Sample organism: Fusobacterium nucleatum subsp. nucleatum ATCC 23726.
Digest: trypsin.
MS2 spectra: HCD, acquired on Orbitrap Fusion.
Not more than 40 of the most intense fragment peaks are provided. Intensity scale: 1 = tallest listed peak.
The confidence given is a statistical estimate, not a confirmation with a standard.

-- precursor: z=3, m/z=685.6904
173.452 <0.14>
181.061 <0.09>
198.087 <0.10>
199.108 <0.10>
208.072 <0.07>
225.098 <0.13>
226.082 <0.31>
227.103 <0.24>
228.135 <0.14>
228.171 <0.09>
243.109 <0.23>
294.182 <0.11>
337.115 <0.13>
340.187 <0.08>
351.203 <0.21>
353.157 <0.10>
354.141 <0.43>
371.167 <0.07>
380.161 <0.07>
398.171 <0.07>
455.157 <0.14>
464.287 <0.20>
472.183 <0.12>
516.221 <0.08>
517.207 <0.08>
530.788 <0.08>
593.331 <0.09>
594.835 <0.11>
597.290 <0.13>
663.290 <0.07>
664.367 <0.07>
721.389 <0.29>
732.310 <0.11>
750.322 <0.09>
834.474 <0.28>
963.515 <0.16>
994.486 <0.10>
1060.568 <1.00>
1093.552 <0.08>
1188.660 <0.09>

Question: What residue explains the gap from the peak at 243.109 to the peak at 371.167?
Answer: The distance between the peaks is 128.058, which fits the residue mass of glutamine (Q), 128.059.

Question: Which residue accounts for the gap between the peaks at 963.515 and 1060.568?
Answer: They sit 97.053 apart, and that matches proline (P) (residue mass 97.053).

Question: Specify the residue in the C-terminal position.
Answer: Lysine, i.e. K.

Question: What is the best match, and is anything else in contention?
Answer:
1. QNQYFSVKPEIGAELGFK (almost certain)

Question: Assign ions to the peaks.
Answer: 199.11 (int. PE-CO); 225.10 (b2-H2O); 226.08 (b2-NH3); 227.10 (int. PE); 228.17 (int. VK); 243.11 (b2); 294.18 (y2); 340.19 (int. PEI); 351.20 (y3); 353.16 (b3-H2O); 354.14 (b3-NH3); 371.17 (b3); 380.16 (int. YFS-H2O); 398.17 (int. YFS); 464.29 (y4); 516.22 (b4-H2O); 517.21 (b4-NH3); 530.79 (y10++); 593.33 (y5); 594.84 (y11++); 597.29 (int. PEIGAE); 663.29 (b5-H2O); 664.37 (y6); 721.39 (y7); 750.32 (b6-H2O); 834.47 (y8); 963.52 (y9); 1060.57 (y10); 1188.66 (y11)

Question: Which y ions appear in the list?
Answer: y2, y3, y4, y5, y6, y7, y8, y9, y10 and y11.